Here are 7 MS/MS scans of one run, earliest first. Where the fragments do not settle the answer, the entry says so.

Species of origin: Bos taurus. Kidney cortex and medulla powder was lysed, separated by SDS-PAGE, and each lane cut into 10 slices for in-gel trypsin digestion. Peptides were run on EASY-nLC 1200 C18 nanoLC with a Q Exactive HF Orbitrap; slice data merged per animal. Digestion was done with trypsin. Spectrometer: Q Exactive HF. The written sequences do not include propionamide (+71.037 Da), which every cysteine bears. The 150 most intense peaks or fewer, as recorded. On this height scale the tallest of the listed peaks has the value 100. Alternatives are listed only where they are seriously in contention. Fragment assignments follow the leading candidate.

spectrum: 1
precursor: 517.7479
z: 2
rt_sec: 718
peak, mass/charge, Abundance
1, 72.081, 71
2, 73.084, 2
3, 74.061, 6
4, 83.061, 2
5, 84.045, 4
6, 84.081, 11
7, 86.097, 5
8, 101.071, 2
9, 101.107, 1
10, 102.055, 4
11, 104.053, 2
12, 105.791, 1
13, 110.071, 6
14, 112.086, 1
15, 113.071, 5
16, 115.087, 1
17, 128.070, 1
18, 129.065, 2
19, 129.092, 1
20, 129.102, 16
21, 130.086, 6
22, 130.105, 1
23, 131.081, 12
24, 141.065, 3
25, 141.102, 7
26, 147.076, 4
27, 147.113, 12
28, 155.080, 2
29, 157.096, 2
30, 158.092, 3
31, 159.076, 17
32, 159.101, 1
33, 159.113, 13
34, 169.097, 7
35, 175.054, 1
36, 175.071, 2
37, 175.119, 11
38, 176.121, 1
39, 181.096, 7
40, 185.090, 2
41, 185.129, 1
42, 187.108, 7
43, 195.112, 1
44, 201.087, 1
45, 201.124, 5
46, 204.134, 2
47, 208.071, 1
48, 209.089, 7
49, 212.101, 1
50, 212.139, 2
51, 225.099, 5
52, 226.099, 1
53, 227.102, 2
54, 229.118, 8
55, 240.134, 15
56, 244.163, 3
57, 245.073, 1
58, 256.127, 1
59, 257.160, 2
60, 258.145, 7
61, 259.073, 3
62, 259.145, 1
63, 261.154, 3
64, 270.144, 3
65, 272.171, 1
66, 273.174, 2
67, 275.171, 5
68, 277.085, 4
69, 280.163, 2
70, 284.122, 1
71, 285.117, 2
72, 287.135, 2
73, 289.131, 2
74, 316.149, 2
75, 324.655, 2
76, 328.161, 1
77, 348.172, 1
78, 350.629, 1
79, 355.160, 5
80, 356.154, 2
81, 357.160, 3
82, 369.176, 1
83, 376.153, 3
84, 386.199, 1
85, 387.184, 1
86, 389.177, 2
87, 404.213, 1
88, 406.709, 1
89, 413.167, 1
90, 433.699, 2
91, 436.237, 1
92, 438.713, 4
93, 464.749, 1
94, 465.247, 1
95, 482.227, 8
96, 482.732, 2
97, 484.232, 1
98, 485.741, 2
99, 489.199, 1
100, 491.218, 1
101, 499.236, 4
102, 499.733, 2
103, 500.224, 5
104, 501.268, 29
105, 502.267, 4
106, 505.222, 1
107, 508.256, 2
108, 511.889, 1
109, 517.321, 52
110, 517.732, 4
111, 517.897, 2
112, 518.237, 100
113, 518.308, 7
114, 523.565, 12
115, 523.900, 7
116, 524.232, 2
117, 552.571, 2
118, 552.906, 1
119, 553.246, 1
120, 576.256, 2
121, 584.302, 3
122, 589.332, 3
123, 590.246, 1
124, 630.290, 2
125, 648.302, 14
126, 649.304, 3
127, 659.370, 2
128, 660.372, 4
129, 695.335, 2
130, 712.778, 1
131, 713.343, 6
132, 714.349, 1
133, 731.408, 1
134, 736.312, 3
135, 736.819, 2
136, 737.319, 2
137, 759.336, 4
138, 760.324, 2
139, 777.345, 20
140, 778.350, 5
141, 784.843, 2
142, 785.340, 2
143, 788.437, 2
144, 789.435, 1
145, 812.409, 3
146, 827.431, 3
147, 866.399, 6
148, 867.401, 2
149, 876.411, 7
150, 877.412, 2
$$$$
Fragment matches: 147.11 y1 +K, 275.17 y2 +Q, 404.21 y3 +E, 501.27 y4 +P, 648.30 y5 +M(ox), 324.66 y5(2+), 777.35 y6 +E, 389.18 y6(2+), 876.41 y7 +V, 438.71 y7(2+), 482.23 y8(2+) +S, 159.08 b2 +AS, 258.15 b3 +V, 387.18 b4 +E, 760.32 b7 +M(ox)PE, 129.10 y1-H2O, 130.09 y1-NH3, 257.16 y2-H2O, 584.30 y5-CH4SO, 630.29 y5-H2O, 713.34 y6-CH4SO, 759.34 y6-H2O, 406.71 y7-CH4SO(2+), 141.07 b2-H2O, 240.13 b3-H2O, 369.18 b4-H2O, 131.08 a2, 159.11 SV-CO internal, 169.10 SV-H2O internal, 187.11 SV internal, 201.12 VE-CO internal, 227.10 PE internal, 229.12 VE internal, 259.07 EM(ox)-H2O internal, 277.09 EM(ox) internal, 316.15 SVE internal, 355.16 PEQ internal, 376.15 VEM(ox) internal, 72.08 Imm-V, 84.05 Imm-E-H2O, 84.08 Imm-K-NH3, 101.07 Imm-Q, 101.11 Imm-K, 102.06 Imm-E, 104.05 Imm-M, 73.08 Imm-V 13C, 130.11 y1-H2O 13C, 259.15 b3 13C, 482.73 y8(2+) 13C, 502.27 y4 13C, 649.30 y5 13C, 714.35 y6-CH4SO 13C, 778.35 y6 13C, 877.41 y7 13C
Peptide call: ASVEM(ox)PEQK, probability 90%

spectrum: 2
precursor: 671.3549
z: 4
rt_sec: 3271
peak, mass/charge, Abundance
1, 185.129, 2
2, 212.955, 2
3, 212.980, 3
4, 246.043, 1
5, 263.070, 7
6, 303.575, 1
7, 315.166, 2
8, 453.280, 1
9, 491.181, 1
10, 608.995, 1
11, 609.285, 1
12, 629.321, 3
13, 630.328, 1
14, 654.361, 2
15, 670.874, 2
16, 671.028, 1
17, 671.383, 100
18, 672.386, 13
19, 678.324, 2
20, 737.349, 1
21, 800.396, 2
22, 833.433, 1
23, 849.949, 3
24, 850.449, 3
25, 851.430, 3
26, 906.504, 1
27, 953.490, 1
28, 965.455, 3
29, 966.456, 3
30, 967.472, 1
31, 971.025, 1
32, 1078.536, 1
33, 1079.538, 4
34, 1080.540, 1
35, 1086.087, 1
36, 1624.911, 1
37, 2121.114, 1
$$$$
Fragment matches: 629.32 y5, 315.17 y5(2+), 800.40 y7 +GN, 1078.54 y20(2+), 833.43 y24(3+), 185.13 b2 +LA, 849.95 b17(2+), 906.50 b18(2+) +L, 967.47 y9-NH3, 630.33 y5 13C, 850.45 b17(2+) 13C
Peptide call: LASALAHNPTSGLHTINLAGNPLEDR, probability 60% / anything else, probability 40%

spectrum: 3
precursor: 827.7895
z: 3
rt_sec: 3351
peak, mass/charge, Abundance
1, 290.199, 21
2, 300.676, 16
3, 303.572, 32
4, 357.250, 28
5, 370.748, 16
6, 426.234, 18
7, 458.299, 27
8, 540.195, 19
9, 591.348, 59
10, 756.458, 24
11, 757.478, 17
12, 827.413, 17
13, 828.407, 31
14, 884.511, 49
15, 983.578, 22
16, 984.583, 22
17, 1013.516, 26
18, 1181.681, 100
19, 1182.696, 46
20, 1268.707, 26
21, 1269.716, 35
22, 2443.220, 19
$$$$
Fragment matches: 357.25 y3 +PIK, 458.30 y4 +T, 756.46 y7 +AQV, 884.51 y8 +Q, 983.58 y9 +V, 1181.68 y11 +PT, 591.35 y11(2+), 1268.71 y12 +S, 1013.52 b10, 426.23 PTVQ internal, 984.58 y9 13C, 1269.72 y12 13C
Peptide call: LKSAADELNASLSPTVQAQVTPIK, probability 90%

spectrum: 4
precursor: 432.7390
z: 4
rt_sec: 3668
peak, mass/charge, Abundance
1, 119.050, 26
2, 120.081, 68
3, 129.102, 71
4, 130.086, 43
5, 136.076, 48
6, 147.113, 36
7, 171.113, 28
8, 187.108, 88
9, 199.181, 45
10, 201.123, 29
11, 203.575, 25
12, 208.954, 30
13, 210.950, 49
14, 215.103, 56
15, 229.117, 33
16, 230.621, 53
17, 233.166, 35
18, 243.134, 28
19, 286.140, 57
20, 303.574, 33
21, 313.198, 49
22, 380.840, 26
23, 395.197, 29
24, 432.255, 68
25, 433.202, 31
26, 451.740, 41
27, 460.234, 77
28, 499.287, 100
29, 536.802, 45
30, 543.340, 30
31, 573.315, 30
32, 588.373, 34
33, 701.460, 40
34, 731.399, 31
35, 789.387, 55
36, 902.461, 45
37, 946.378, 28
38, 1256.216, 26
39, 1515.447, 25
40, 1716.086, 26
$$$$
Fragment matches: 147.11 y1 +K, 187.11 y4(3+) +HFQ, 789.39 y6 +TE, 395.20 y6(2+), 902.46 y7 +L, 451.74 y7(2+), 499.29 b4, 129.10 y1-H2O, 130.09 y1-NH3, 120.08 Imm-F
Peptide call: KQELLDVLTEHFQK, probability 90%

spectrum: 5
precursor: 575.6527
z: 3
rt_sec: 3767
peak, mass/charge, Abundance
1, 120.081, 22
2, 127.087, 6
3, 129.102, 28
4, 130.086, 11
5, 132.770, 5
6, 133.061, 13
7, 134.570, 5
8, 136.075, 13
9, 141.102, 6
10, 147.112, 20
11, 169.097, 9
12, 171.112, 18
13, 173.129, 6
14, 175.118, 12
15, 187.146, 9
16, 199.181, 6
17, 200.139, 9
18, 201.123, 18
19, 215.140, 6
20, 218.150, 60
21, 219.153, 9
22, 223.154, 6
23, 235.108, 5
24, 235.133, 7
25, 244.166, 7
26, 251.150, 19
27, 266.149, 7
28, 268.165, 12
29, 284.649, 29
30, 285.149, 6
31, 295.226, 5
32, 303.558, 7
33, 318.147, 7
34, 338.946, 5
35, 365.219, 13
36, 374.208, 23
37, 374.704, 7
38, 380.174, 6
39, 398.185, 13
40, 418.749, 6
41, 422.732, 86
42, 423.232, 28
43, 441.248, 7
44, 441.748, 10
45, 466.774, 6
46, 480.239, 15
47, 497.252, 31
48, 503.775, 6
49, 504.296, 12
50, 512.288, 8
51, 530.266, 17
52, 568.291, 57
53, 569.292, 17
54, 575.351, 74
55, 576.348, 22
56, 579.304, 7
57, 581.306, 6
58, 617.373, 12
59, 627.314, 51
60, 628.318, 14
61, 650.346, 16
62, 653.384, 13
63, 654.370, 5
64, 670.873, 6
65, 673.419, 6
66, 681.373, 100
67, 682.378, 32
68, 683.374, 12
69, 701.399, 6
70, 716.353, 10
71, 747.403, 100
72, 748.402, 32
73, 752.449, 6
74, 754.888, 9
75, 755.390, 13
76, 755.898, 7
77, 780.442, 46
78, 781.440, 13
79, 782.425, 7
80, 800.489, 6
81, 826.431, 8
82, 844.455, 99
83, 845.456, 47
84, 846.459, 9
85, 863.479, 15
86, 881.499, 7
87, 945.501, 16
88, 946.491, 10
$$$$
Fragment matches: 147.11 y1 +K, 218.15 y2 +A, 480.24 y4 +FD, 650.35 y6 +AV, 747.40 y7 +P, 374.21 y7(2+), 844.46 y8 +P, 422.73 y8(2+), 945.50 y9 +T, 251.15 b2 +HL, 398.19 b3 +M(ox), 497.25 b4 +V, 568.29 b5 +A, 284.65 b5(2+), 681.37 b6 +L, 780.44 b7 +V, 881.50 b8 +T, 441.25 b8(2+), 129.10 y1-H2O, 130.09 y1-NH3, 200.14 y2-H2O, 201.12 y2-NH3, 380.17 b3-H2O, 504.30 b5-CH4SO, 617.37 b6-CH4SO, 863.48 b8-H2O, 223.15 a2, 653.38 a6, 752.45 a7, 141.10 PA-CO internal, 169.10 PA internal, 171.11 VA internal, 266.15 PPA internal, 268.17 PAV internal, 318.15 M(ox)VA internal, 365.22 PPAV internal, 512.29 PPAVF internal, 627.31 PPAVFD internal, 120.08 Imm-F, 219.15 y2 13C, 285.15 b5(2+) 13C, 423.23 y8(2+) 13C, 569.29 b5 13C, 628.32 PPAVFD internal 13C, 682.38 b6 13C, 748.40 y7 13C, 781.44 b7 13C, 845.46 y8 13C, 846.46 y8 13C2
Peptide call: HLM(ox)VALVTPPAVFDAK, probability 99%

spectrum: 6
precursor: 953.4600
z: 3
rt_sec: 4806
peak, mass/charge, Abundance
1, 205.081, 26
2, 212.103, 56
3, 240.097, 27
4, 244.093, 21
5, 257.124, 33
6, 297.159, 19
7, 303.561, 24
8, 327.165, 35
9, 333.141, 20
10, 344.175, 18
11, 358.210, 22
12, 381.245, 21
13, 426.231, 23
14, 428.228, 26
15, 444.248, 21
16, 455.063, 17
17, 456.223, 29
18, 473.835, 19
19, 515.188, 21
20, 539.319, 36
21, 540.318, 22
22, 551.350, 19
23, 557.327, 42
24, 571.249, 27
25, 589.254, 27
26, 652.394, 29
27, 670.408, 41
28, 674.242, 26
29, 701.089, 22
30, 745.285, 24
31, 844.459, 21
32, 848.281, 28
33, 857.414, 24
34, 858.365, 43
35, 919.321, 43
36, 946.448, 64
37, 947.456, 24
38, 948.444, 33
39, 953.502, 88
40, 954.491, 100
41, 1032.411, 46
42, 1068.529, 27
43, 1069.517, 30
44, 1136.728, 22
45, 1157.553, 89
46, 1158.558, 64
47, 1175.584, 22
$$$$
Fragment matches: 205.08 y2 +DA, 333.14 y3 +Q, 589.25 y5 +QQ, 946.45 y8 +PFI, 1157.55 y10 +PN, 444.25 b5, 557.33 b6 +L, 670.41 b7 +I, 844.46 b8 +C, 571.25 y5-H2O, 327.17 b4-H2O, 426.23 b5-H2O, 539.32 b6-H2O, 652.39 b7-H2O, 358.21 PFI internal, 456.22 PNPF internal, 515.19 CPQD internal, 674.24 PQDGM(ox)E internal, 540.32 b6-H2O 13C, 947.46 y8 13C, 1158.56 y10 13C
Peptide call: GTSVVLICPQDGM(ox)EAIPNPFIQQQDA, probability 90%

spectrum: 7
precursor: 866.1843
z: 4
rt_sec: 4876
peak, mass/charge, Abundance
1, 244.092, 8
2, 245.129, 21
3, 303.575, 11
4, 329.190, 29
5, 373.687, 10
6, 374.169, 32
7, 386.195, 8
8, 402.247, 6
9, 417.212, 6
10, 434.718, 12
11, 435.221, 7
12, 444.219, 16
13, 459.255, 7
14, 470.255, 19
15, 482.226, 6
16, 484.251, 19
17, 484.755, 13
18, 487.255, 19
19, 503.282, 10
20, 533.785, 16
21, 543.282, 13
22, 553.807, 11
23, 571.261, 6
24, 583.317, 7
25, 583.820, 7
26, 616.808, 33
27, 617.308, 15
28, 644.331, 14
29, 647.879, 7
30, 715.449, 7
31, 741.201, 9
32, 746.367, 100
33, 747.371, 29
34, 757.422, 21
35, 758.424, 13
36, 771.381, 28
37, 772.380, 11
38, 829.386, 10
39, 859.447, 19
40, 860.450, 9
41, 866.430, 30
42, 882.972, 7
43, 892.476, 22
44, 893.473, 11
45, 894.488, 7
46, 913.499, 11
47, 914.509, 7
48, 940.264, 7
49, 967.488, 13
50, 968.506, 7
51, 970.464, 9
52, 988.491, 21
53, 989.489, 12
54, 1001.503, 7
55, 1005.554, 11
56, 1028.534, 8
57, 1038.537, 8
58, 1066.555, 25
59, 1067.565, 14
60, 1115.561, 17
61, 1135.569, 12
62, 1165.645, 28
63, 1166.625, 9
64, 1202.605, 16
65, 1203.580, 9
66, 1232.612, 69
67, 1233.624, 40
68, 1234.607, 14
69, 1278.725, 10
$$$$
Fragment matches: 746.37 y7, 373.69 y7(2+), 859.45 y8 +L, 988.49 y9 +E, 1135.57 y10 +F, 1232.61 y11 +P, 616.81 y11(2+), 543.28 b5, 771.38 b7 +NN, 386.20 b7(2+), 434.72 b8(2+) +P, 967.49 b9 +V, 484.25 b9(2+), 1066.56 b10 +V, 533.79 b10(2+), 1165.65 b11 +V, 583.32 b11(2+), 1278.73 b12 +L, 1115.56 b20(2+), 970.46 y9-H2O, 244.09 EN internal, 245.13 PF internal, 374.17 PFE internal, 417.21 YGVP internal, 487.26 PFEL internal, 435.22 b8(2+) 13C, 484.76 b9(2+) 13C, 583.82 b11(2+) 13C, 617.31 y11(2+) 13C, 747.37 y7 13C, 772.38 b7 13C, 860.45 y8 13C, 989.49 y9 13C, 1067.57 b10 13C, 1233.62 y11 13C
Peptide call: SAIRDNNPVVVLENELM(ox)YGVPFELPSEAQSK, probability 90%